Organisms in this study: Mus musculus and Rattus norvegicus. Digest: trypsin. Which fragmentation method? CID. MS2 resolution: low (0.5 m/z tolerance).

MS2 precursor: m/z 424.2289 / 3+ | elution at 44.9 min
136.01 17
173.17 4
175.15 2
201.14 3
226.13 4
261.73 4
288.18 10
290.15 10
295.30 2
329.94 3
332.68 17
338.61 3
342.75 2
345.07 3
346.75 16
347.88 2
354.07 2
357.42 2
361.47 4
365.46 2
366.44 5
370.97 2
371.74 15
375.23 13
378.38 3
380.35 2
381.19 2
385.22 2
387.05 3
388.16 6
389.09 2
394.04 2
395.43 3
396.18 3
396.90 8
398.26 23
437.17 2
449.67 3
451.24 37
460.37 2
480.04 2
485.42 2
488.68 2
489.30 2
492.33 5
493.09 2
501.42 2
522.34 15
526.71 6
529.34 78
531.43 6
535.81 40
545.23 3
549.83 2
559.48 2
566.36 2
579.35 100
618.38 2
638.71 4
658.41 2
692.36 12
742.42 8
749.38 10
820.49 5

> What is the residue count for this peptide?
The peptide is 10 residues long.

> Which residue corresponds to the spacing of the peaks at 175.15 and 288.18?
Taking the difference yields 113.03, in agreement with leucine or isoleucine (L/I), residue mass 113.08.

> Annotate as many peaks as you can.
y1 +R = 175.15; y2 +L = 288.18; y3 +Y = 451.24; y3++ = 226.13; y4 +A = 522.34; y5 +G = 579.35; y5++ = 290.15; y6 +Y = 742.42; y6++ = 371.74; b3 +RIQ = 398.26; b4 +M = 529.34; b5 +Y = 692.36; b5++ = 346.75; b6 +G = 749.38; b6++ = 375.23; b7 +A = 820.49; immonium Y = 136.01

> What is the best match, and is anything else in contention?
RIQMYGAYLR (99%)